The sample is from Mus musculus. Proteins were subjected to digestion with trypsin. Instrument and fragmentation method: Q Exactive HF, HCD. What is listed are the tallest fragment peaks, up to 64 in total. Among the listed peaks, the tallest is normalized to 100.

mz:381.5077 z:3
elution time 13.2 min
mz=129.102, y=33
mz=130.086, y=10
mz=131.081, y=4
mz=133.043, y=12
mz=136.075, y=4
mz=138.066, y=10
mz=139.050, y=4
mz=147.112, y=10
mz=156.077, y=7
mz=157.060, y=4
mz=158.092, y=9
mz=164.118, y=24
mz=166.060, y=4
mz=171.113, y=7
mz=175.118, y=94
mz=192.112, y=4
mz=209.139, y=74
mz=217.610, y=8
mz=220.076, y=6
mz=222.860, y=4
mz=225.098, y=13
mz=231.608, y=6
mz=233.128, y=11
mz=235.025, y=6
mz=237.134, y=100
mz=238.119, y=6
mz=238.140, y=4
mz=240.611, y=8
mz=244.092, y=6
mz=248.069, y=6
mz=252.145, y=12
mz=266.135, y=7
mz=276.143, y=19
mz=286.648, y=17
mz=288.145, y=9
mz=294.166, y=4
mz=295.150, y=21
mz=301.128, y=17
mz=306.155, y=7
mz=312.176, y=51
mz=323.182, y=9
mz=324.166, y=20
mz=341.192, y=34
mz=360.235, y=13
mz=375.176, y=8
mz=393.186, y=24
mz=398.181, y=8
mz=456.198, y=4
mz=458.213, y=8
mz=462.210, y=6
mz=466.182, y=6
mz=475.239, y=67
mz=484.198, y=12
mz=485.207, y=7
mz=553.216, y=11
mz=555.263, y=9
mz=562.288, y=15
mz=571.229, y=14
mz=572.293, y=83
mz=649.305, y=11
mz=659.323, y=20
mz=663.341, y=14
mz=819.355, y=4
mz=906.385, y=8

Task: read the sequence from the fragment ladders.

The precursor ion (m/z 381.5077, charge 3+) has a neutral mass of 1141.501 Da.

y-ion series, C-terminus onward, starting at 19.018 (water plus a proton):
y1 175.118: +156.100 = R
y2 312.176: +137.058 = H
y3 475.239: +163.063 = Y
y4 572.293: +97.054 = P
y5 659.323: +87.030 = S
y6 819.355: +160.032 = C(+57.02)
y7 906.385: +87.030 = S
MH+ - last y ion: 236.12 = possibly H + V

From a start of one proton (1.007), the b ions read from the N-terminal end:
b2 237.134: +236.127 = possibly H + V
b3 324.166: +87.032 = S
b4 484.198: +160.032 = C(+57.02)
b5 571.229: +87.031 = S

From these steps alone: {236.127}SC(+57.02)SPYHR.

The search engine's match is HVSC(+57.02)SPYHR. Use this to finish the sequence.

HV accounts for the 236.127 gap (calc. 236.127).
Calculated mass 1141.509 Da; observed 1141.501 Da.

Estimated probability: 99%
Ion assignments: y1 +R at 175.118, y2 +H at 312.176, y3 +Y at 475.239, y4 +P at 572.293, y4 2+ at 286.648, y5 +S at 659.323, y6 +C(+57.02) at 819.355, y7 +S at 906.385, b2 +HV at 237.134, b3 +S at 324.166, b4 +C(+57.02) at 484.198, b5 +S at 571.229, y1-NH3 at 158.092, y2-H2O at 294.166, y2-NH3 at 295.150, y3-NH3 at 458.213, y4-NH3 at 555.263, b3-H2O at 306.155, b4-H2O at 466.182, b5-H2O at 553.216, a2 at 209.139, a4 at 456.198, int SC(+57.02)-CO at 220.076, int SC(+57.02) at 248.069, int YH at 301.128, int PYH at 398.181, immonium C(cam) at 133.043, immonium Y at 136.075